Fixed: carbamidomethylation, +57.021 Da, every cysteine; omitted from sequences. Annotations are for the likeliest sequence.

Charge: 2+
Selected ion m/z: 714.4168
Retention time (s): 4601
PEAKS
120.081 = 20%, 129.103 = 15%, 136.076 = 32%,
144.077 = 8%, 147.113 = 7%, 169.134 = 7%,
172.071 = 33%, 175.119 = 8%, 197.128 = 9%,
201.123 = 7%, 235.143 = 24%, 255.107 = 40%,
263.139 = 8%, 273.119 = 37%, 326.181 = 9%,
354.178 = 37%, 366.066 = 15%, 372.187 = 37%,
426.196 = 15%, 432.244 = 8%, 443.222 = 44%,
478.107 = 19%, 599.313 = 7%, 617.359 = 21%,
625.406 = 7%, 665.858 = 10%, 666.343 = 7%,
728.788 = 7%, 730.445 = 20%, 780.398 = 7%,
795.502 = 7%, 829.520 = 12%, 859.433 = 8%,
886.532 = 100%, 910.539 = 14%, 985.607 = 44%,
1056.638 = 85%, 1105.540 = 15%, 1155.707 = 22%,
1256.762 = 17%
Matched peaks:
129.103,y1-18
144.077,a1
147.113,y1
172.071,b1
201.123,int(TV)
255.107,b2-18
273.119,b2
354.178,b3-18
372.187,b3
426.196,b4-17
443.222,b4
599.313,b6
617.359,y5
730.445,y6
829.520,y7
886.532,y8
985.607,y9
1056.638,y10
1155.707,y11
1256.762,y12
Suggested sequence: [+43.0058]-QTVAVGVIKNVEK [very strong]
Modified residues: carbamylation on the N-terminus | Formula: C62H110N18O20 | Bond coverage: 9 of 12 | Organism: Homo sapiens | Neutral mass: 1426.819 Da

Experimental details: Organism: Homo sapiens. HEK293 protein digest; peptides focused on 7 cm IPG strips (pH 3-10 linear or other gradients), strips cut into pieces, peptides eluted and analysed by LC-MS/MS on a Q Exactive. Sample conditions: run type: fraction series; strain: HEK293; material: cells; dose: 25 µg peptide; fraction: 04. Proteolytic enzyme: trypsin. The fragmentation method was HCD.